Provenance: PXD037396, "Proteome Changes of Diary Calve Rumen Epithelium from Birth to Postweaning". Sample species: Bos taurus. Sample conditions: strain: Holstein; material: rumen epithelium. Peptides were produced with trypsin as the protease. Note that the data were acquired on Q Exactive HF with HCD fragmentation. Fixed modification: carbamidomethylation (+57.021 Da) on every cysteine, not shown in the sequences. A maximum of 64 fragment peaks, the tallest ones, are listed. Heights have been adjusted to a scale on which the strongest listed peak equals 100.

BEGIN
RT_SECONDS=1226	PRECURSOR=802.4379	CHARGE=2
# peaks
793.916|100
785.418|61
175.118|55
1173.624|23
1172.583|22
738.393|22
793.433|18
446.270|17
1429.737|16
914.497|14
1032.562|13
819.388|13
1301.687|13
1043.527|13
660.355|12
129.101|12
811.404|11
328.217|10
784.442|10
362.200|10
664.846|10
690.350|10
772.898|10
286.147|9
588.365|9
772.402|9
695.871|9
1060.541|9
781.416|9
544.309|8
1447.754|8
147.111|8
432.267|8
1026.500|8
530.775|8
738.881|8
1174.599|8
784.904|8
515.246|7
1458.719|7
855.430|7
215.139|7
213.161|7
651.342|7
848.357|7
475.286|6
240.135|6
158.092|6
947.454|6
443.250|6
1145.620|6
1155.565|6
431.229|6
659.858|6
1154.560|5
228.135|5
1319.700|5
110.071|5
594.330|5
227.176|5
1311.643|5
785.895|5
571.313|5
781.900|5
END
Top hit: KFREEEQLLQQR
Match probability: 90%
Calculated mass: 1602.8478 Da
Precursor mass error: +8.4 ppm
Backbone bonds with an ion: 10 of 11
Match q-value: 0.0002
From protein: Trichohyalin (TCHH, A0A3Q1LZM5)
Protein's organism: Bos taurus
Order not shown by the fragments: none
Explained peaks: {"y1": 175.12, "y3": 431.23, "y7": 914.50, "y9": 1172.58, "y10^2+": 664.85, "y11^2+": 738.39, "b3": 432.27, "b5": 690.35, "b6": 819.39, "b7": 947.45, "b8": 1060.54, "b8^2+": 530.78, "b9": 1173.62, "b10": 1301.69, "b10^2+": 651.34, "b11": 1429.74, "y1-17": 158.09, "y2-17": 286.15, "y9-18": 1154.56, "y9-17": 1155.57, "y10-17": 1311.64, "y11-17": 1458.72, "b8-17": 1043.53, "a9": 1145.62, "parent-18^2+": 793.43, "parent-17^2+": 793.92, "int. LL": 227.18}